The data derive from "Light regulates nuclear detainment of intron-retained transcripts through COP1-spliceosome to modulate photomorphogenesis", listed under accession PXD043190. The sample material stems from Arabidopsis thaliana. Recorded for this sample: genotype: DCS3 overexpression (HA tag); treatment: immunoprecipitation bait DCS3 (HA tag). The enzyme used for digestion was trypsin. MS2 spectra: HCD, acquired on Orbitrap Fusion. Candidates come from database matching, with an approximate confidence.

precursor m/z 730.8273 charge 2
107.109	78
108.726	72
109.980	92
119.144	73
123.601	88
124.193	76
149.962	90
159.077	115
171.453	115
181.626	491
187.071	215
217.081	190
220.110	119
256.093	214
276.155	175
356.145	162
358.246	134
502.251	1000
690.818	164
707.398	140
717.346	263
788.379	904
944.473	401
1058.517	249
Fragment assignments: 159.077 a2, 187.071 b2, 217.081 int SE, 256.093 b3-H2O, 276.155 y2, 356.145 int PEE, 502.251 y4, 717.346 y6, 788.379 y7, 944.473 y9, 1058.517 y10
Leading candidate: DASENGVASQPEEK (0.99)
Monoisotopic mass: 1459.6427 Da
Error: -1.8 ppm
Explained intensity: 69%
Neutral mass: 1459.640 Da